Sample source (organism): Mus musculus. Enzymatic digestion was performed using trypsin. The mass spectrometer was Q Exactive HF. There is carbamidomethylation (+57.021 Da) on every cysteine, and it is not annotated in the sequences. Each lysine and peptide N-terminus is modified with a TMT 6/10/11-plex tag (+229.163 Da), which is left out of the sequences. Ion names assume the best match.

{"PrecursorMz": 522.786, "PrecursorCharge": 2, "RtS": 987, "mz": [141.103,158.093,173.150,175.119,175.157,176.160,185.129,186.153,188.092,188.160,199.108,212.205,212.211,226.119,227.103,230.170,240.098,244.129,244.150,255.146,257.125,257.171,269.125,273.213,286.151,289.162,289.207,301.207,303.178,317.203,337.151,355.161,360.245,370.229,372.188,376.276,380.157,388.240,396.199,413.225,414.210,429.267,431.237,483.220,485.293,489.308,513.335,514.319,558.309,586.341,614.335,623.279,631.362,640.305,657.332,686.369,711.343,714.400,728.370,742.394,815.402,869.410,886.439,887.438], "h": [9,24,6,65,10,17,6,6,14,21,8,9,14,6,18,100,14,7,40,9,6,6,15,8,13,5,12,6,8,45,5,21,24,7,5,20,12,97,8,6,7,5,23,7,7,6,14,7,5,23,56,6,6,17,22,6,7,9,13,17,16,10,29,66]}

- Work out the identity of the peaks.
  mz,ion
158.093,y1-NH3
175.119,y1
199.108,int(PE-CO)
227.103,int(PE)
230.170,tag ion
257.125,int(QQ)
286.151,y2-NH3
289.207,a1
303.178,y2
317.203,b1
337.151,int(PEQ-H2O)
355.161,int(PEQ)
360.245,a2
370.229,b2-H2O
388.240,b2
413.225,y3-H2O
414.210,y3-NH3
431.237,y3
483.220,int(PEQQ)
485.293,b3
586.341,a4
614.335,b4
640.305,y5-NH3
657.332,y5
711.343,y6-NH3
714.400,a5
728.370,y6
742.394,b5

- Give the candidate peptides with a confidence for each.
  1) SAPEQQR | very strong, 99%

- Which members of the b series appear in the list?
  b1, b2, b3, b4 and b5.

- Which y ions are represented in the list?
  y1, y2, y3, y5 and y6.